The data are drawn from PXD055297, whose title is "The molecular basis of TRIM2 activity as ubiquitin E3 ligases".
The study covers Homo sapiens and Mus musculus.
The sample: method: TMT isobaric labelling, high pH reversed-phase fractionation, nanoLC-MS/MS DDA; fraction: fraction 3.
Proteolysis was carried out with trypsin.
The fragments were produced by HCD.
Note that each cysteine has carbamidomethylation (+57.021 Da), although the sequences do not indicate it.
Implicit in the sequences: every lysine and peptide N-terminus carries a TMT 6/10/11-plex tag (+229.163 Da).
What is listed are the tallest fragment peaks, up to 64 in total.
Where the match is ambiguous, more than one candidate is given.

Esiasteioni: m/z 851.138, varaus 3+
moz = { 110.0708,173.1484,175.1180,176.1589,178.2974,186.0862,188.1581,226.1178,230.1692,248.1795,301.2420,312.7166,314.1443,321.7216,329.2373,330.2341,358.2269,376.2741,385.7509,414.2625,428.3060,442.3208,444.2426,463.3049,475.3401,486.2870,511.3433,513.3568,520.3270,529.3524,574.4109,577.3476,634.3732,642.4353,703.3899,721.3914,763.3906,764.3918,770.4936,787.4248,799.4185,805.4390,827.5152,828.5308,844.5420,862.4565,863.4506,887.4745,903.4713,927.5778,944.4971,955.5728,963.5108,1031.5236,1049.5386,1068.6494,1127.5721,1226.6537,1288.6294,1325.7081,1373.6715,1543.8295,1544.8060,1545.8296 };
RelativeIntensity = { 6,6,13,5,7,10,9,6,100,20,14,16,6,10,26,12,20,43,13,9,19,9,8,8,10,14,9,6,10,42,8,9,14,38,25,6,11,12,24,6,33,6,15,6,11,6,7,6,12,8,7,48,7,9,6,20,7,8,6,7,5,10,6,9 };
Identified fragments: [(376.2741, "y1"), (463.3049, "y2"), (520.3270, "y3"), (577.3476, "y4"), (634.3732, "y5"), (329.2373, "b1"), (428.3060, "b2"), (529.3524, "b3"), (642.4353, "b4"), (770.4936, "b5"), (827.5152, "b6"), (955.5728, "b7"), (1068.6494, "b8"), (703.3899, "y6-H2O"), (1049.5386, "y10-CH4SO"), (511.3433, "b3-H2O"), (301.2420, "a1"), (927.5778, "a7"), (186.0862, "int QG"), (314.1443, "int QGQ"), (230.1692, "cleaved tag")]
Top candidate: VVTLQGQIIEQSGTM[+15.9949]SGGGSK (prob. 90%)
Theoretical neutral mass: 2550.3729 Da; Intensity explained: 55%; Backbone bonds with an ion: 13 of 20; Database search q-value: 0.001; Source protein: Structural maintenance of chromosomes protein 4 (Smc4, Q8CG47); Location: 735-755; Precursor neutral mass: 2550.392 Da
Probable second peptide in the scan: QQYNVTYVVK/2 at m/z 850.49, with y2 475.3401, b2 486.2870, y3 574.4109, b4 763.3906, b5 862.4565, b6 963.5108